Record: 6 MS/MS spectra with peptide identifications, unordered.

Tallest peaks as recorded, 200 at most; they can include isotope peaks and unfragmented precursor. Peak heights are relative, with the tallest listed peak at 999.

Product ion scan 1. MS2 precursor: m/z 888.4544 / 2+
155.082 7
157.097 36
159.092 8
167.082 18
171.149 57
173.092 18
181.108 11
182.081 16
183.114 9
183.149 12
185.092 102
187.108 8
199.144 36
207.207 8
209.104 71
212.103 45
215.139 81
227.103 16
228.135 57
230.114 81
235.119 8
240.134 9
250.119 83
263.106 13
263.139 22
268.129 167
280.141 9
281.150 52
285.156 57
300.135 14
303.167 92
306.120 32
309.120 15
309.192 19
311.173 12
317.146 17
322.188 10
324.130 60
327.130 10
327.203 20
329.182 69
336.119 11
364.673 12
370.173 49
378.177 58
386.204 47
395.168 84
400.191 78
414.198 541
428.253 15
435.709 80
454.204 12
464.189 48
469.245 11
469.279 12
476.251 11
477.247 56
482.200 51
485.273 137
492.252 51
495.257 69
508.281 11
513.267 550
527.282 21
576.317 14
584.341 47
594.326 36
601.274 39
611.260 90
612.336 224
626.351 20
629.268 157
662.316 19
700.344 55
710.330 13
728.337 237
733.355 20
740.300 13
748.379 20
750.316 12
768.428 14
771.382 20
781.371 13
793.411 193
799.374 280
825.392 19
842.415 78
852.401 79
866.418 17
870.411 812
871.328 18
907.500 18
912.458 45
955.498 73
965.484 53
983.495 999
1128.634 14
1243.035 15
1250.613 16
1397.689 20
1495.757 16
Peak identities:
y1 +Y: 182.081
y2 +V: 281.150
y4 +QV: 508.281
y7 +PST: 793.411
b2 +HA: 209.104
b3 +D: 324.130
b4 +A: 395.168
b5 +S: 482.200
b6 +F: 629.268
b7 +V: 728.337
b8 +A: 799.374
b8 2+: 400.191
b9 +A: 870.411
b9 2+: 435.709
b10 +I: 983.495
b10 2+: 492.252
b15: 1495.757
b15 2+: 748.379
y2-H2O: 263.139
b3-H2O: 306.120
b5-H2O: 464.189
b6-H2O: 611.260
b7-H2O: 710.330
b8-H2O: 781.371
b9-H2O: 852.401
b10-H2O: 965.484
b13-H2O: 1250.613
a2: 181.108
a5: 454.204
a6: 601.274
a7: 700.344
a8: 771.382
a9: 842.415
a10: 955.498
int. PS-CO: 157.097
int. PS-H2O: 167.082
int. VV-CO: 171.149
int. PS: 185.092
int. VV: 199.144
int. TQ-H2O: 212.103
int. QV: 228.135
int. TQ: 230.114
int. TQV-H2O: 311.173
int. STQ: 317.146
int. QVV: 327.203
int. TQV: 329.182
int. PSTQ: 414.198
int. TQVV: 428.253
int. PSTQV: 513.267
int. PSTQVV: 612.336
First choice: HADASFVAAIPSTQVVY (0.99)
Modified residues: none | Formula: C81H122N20O25 | Organism: Mus musculus

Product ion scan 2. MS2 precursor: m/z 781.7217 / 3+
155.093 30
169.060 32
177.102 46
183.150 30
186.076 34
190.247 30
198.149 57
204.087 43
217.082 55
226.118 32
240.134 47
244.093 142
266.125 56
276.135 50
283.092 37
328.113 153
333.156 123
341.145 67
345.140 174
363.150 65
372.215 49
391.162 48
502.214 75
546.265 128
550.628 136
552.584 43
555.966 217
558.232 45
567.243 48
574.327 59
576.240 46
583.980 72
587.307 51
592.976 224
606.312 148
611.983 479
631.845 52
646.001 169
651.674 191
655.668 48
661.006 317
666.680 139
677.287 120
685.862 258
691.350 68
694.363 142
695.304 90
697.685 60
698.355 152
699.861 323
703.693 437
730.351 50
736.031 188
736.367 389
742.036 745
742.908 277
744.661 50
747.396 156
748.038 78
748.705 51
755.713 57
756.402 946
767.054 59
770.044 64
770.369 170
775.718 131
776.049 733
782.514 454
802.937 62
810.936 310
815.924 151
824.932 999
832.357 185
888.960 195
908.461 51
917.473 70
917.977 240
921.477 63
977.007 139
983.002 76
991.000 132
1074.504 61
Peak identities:
y3 +QDT: 363.150
y5 +GF: 567.243
y6 +Q: 695.304
y7 +H: 832.357
y15 2+: 921.477
b4: 502.214
b8 2+: 546.265
b11 2+ +PPI: 699.861
b12 2+ +I: 756.402
b13 2+ +H: 824.932
b14 2+ +Q: 888.960
b15 2+ +G: 917.473
b16 2+ +F: 991.000
y2-H2O: 217.082
y3-H2O: 345.140
y6-H2O: 677.287
b2-H2O: 240.134
b8-NH3: 1074.504
b11-NH3 2+: 691.350
b12-H2O 2+: 747.396
b13-H2O 2+: 815.924
b15-H2O 2+: 908.461
prec-H2O 3+: 775.718
prec-NH3 3+: 776.049
int. QD: 244.093
int. HQ: 266.125
int. FQ: 276.135
int. QGF: 333.156
int. FQD: 391.162
First choice: EKEDRRYNPPIIHQGFQDT (0.90)
Modified residues: none | Formula: C102H155N31O33 | Organism: Mus musculus

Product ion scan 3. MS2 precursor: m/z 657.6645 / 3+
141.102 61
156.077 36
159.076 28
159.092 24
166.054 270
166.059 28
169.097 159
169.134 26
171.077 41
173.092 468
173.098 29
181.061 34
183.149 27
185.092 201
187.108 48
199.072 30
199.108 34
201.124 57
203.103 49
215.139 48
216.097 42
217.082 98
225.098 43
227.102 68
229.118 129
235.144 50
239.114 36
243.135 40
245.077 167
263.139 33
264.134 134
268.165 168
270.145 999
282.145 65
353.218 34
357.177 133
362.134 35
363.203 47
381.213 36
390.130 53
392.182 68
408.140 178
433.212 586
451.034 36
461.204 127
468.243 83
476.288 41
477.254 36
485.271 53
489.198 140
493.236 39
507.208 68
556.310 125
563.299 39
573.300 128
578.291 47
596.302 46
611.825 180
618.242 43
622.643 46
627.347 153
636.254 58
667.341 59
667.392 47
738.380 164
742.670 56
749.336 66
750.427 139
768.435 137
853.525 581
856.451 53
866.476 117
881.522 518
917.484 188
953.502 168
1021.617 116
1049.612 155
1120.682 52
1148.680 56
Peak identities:
y2 +PG: 173.092
y3 +P: 270.145
y4 +S: 357.177
y5 +K: 485.271
y6 +A: 556.310
y7 +A: 627.347
y12 2+: 563.299
y13 2+ +P: 611.825
b2 +ED: 245.077
b3 +Y: 408.140
b4 +V: 507.208
b5 +E: 636.254
b6 +L: 749.336
y5-NH3: 468.243
y8-NH3: 738.380
b3-H2O: 390.130
b4-H2O: 489.198
b5-H2O: 618.242
a2: 217.082
int. PPS-H2O: 264.134
int. PPS: 282.145
int. PPSV: 381.213
int. YVE: 392.182
int. PPSVSQ: 596.302
First choice: EDYVELPPSVSQAAKSPPG (0.99)
Modified residues: none | Formula: C87H135N21O31 | Organism: Mus musculus

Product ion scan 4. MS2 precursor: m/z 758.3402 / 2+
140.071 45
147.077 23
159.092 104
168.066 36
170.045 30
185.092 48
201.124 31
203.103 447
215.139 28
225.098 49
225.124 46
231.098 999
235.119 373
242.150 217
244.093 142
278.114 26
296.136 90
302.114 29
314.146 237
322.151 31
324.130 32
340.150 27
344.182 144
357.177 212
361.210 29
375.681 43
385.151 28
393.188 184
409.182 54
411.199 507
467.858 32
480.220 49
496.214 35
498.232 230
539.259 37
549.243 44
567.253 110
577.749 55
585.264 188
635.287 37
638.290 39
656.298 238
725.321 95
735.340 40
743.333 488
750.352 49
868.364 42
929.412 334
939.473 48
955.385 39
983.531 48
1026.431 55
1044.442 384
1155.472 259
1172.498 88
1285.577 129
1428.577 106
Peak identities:
y3 +HSA: 314.146
y4 +P: 411.199
y5 +S: 498.232
y6 +S: 585.264
y7 +A: 656.298
y8 +S: 743.333
y9 +W: 929.412
y10 +D: 1044.442
y11 +Q: 1172.498
y12 +I: 1285.577
b2 +TE: 231.098
b3 +I: 344.182
y3-H2O: 296.136
y4-H2O: 393.188
y5-H2O: 480.220
y6-H2O: 567.253
y7-H2O: 638.290
y8-H2O: 725.321
y10-H2O: 1026.431
y11-NH3: 1155.472
y11-H2O 2+: 577.749
a2: 203.103
int. SP: 185.092
int. HS: 225.098
int. PH: 235.119
int. IQ: 242.150
int. QD: 244.093
int. DW: 302.114
int. SPH: 322.151
int. IQD: 357.177
int. SSPH: 409.182
imm W: 159.092
First choice: TEIQDWSASSPHSA (0.99)
Modified residues: none | Formula: C64H94N18O25 | Organism: Mus musculus

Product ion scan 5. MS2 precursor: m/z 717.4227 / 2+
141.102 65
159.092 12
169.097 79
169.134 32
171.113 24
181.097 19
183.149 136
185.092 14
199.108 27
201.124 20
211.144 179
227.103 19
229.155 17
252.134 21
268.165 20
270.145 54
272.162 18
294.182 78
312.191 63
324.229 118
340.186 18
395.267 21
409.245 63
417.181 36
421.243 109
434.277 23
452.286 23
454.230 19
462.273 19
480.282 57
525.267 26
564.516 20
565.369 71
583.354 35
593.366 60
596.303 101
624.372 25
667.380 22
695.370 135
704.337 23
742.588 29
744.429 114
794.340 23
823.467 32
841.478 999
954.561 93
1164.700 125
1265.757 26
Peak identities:
y8: 744.429
y9 +P: 841.478
y9 2+: 421.243
y10 +L: 954.561
y12 +PL: 1164.700
y13 +T: 1265.757
b2 +AP: 169.097
b3 +T: 270.145
b5 +PL: 480.282
b6 +L: 593.366
y2-NH3: 229.155
y9-H2O: 823.467
y13-H2O 2+: 624.372
b3-H2O: 252.134
b5-H2O: 462.273
a2: 141.102
a5: 452.286
a6: 565.369
int. AV: 171.113
int. PT-H2O: 181.097
int. PL-CO: 183.149
int. PS: 185.092
int. PT: 199.108
int. PL: 211.144
int. TPL-H2O: 294.182
int. TPL: 312.191
int. PLL: 324.229
int. PTPL: 409.245
int. PPSAT: 454.230
int. PPSATA: 525.267
First choice: APTPLLPPSATAAVK (0.90)
Modified residues: none | Formula: C66H112N16O19 | Organism: Mus musculus

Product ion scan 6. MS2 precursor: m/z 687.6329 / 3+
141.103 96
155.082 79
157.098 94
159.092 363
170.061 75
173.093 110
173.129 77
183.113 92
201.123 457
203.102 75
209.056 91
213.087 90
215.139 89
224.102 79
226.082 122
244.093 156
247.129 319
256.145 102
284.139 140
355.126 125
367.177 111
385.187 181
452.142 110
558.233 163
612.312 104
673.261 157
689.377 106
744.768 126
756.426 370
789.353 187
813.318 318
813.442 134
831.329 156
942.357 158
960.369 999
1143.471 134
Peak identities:
y2 +DL: 247.129
b5: 558.233
b6 +D: 673.261
b8 +SA: 831.329
b9 +E: 960.369
b8-H2O: 813.318
b9-H2O: 942.357
int. TV-CO: 173.129
int. TV-H2O: 183.113
int. TV: 201.123
int. NE-H2O: 226.082
int. NE: 244.093
int. PW-CO: 256.145
int. PW: 284.139
int. PWT-H2O: 367.177
int. PWT: 385.187
int. PWTVQ: 612.312
imm W: 159.092
First choice: GDTHFDSAEPWTVQNEDL (0.90)
Modified residues: none | Formula: C89H125N23O34 | Organism: Mus musculus

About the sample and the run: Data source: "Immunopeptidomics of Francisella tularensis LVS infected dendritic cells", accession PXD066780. The spectra come from peptides that were not subjected to protease digestion. Instrument used: Q Exactive.